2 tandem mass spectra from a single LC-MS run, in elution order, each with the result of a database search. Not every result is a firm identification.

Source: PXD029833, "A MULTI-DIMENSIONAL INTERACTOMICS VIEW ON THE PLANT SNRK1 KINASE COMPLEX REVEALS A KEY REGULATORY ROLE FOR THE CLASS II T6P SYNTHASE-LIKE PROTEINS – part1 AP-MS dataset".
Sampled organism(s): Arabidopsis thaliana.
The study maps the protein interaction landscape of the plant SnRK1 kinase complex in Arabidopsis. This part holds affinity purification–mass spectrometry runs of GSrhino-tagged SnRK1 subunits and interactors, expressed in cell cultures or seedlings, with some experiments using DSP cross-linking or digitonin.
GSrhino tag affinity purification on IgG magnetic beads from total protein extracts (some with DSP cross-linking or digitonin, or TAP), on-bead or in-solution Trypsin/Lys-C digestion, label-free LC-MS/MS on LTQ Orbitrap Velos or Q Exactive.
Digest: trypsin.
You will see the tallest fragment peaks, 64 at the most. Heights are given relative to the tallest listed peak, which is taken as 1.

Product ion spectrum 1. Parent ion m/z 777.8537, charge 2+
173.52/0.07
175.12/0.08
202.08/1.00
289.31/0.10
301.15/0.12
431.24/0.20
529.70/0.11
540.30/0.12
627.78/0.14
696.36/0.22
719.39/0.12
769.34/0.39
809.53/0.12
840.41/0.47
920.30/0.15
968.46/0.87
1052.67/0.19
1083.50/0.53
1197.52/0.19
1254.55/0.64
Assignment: SNVGNN[Deamidated]GAGSHQQQR
Assignment confidence: 0.98
Molecular formula: C59H95N25O25
Theoretical neutral mass: 1553.6931 Da
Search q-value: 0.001
Ions assigned: [(175.12, "y1"), (431.24, "y3"), (696.36, "y5"), (840.41, "y7"), (968.46, "y9"), (1083.50, "y10"), (1197.52, "y11"), (1254.55, "y12"), (627.78, "y12++"), (202.08, "b2"), (301.15, "b3"), (769.34, "p-NH3++")]

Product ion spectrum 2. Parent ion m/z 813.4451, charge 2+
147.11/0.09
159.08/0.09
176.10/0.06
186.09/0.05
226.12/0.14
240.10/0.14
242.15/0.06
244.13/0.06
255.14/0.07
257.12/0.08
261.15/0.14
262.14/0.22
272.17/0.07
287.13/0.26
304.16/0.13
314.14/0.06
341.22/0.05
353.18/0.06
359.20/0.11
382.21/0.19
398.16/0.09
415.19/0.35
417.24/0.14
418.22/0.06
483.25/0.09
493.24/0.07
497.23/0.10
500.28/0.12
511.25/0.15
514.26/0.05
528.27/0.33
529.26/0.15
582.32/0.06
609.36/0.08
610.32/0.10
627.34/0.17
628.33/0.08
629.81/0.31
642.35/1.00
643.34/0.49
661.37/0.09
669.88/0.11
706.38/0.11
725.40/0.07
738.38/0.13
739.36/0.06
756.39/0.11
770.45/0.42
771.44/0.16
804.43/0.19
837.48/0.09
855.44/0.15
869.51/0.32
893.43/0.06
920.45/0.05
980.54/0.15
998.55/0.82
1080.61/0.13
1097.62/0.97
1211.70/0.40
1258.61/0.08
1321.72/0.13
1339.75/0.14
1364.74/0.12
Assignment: unknown